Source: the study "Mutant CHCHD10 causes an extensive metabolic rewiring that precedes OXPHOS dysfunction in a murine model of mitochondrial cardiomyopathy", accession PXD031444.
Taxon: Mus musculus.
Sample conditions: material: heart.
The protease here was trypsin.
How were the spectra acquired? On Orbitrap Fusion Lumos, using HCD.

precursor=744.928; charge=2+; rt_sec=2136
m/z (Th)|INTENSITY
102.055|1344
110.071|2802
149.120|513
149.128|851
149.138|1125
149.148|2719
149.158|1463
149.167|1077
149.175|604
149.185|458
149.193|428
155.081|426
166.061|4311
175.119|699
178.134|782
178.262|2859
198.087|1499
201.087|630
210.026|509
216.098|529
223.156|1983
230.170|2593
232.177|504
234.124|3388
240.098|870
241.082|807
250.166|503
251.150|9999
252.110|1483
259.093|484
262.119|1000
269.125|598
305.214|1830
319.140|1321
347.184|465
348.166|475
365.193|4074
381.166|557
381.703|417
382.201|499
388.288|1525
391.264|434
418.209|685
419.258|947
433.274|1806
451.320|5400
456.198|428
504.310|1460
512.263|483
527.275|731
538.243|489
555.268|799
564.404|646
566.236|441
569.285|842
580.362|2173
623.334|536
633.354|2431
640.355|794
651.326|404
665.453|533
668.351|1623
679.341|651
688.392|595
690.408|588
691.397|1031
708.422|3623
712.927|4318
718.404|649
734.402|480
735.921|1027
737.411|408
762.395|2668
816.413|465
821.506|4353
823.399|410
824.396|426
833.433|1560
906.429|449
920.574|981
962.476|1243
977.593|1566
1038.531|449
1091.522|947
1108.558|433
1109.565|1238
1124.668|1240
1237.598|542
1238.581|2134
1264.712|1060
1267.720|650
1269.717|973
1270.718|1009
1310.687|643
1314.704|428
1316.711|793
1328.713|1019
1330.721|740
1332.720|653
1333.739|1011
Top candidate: IHNFGVIQEK[TMTpro]
Reliability: firm, 99%
Other contenders: nothing close
Formula: C62[13C]7H110N16[15N]2O18
Calculated mass: 1487.8421 Da
Bond coverage: 9 of 9
Source protein: Very long-chain specific acyl-CoA dehydrogenase, mitochondrial (Acadvl, P50544)
Position in protein: 374-383
Precursor neutral mass: 1487.841 Da
Order not shown by the fragments: none
Peaks accounted for: 451.320 [y1], 580.362 [y2], 708.422 [y3], 821.506 [y4], 920.574 [y5], 977.593 [y6], 1124.668 [y7], 688.392 [y9++], 251.150 [b2], 365.193 [b3], 512.263 [b4], 569.285 [b5], 668.351 [b6], 1038.531 [b9], 690.408 [y3-H2O], 691.397 [y3-NH3], 347.184 [b3-H2O], 348.166 [b3-NH3], 651.326 [b6-NH3], 223.156 [a2], 640.355 [a6], 735.921 [prec-H2O++], 319.140 [internal NFG], 418.209 [internal NFGV], 456.198 [internal HNFG], 102.055 [Imm-E], 110.071 [Imm-H], 305.214 [whole tag]